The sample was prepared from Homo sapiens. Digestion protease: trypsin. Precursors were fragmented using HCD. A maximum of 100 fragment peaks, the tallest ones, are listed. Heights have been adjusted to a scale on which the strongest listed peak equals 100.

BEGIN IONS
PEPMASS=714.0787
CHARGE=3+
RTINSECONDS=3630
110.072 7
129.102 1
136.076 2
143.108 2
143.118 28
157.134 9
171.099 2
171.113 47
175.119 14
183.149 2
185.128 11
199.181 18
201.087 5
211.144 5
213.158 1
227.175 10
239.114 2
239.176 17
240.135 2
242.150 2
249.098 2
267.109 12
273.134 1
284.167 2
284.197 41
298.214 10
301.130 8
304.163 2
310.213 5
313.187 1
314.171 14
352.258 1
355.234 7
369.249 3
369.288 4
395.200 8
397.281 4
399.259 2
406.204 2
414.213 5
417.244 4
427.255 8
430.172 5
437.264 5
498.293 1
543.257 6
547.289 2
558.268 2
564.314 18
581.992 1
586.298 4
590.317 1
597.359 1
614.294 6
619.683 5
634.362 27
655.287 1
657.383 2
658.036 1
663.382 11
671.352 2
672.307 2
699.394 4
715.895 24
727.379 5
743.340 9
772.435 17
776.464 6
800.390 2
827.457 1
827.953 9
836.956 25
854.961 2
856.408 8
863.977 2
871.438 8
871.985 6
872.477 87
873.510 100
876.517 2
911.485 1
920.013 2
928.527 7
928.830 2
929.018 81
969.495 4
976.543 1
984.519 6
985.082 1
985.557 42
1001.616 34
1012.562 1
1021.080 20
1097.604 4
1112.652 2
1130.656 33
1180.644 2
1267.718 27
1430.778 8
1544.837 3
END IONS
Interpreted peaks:
* 175.12 = y1+ +R
* 304.16 = y2+ +E
* 417.24 = y3+ +L
* 564.31 = y4+ +F
* 663.38 = y5+ +V
* 776.46 = y6+ +L
* 437.26 = y7++ +P
* 1001.62 = y8+ +K
* 1130.66 = y9+ +E
* 1430.78 = y11+ +YH
* 715.90 = y11++
* 772.44 = y12++ +L
* 836.96 = y13++ +Q[Deamidated]
* 872.48 = y14++ +A
* 929.02 = y15++ +L
* 619.68 = y15+++
* 985.56 = y16++ +I
* 1021.08 = y17++ +A
* 171.11 = b2+ +VA
* 284.20 = b3+ +I
* 397.28 = b4+ +L
* 597.36 = b6+ +AQ[Deamidated]
* 873.51 = b8+ +LY
* 1267.72 = b11+ +HEK
* 634.36 = b11++
* 547.29 = y4-NH3+
* 1112.65 = y9-H2O+
* 827.95 = y13-H2O++
* 920.01 = y15-H2O++
* 1012.56 = y17-NH3++
* 143.12 = a2+
* 369.29 = a4+
* 157.13 = internal-AI-CO
* 183.15 = internal-PL-CO
* 185.13 = internal-AI
* 199.18 = internal-IL-CO
* 201.09 = internal-AQ[Deamidated]
* 211.14 = internal-PL
* 213.16 = internal-LV
* 227.18 = internal-IL
* 239.11 = internal-HE-CO
* 249.10 = internal-HE-H2O
* 267.11 = internal-HE
* 273.13 = internal-YH-CO
* 298.21 = internal-AIL
* 301.13 = internal-YH
* 310.21 = internal-PLV
* 314.17 = internal-LAQ[Deamidated]
* 369.25 = internal-AILA
* 414.21 = internal-LYH
* 427.26 = internal-ILAQ[Deamidated]
* 430.17 = internal-YHE
* 543.26 = internal-Q[Deamidated]LYH
* 558.27 = internal-YHEK
* 110.07 = H immonium
* 136.08 = Y immonium
Peptide call: VAILAQ[Deamidated]LYHEKPLVFLER
Reliability: confident
Formula: C102H162N24O26; Theoretical neutral mass: 2139.2092 Da; Mass error: +2.4 ppm; Protein match: Coiled-coil domain-containing protein 97 (CCDC97, Q96F63); Residues whose order the peaks leave open: none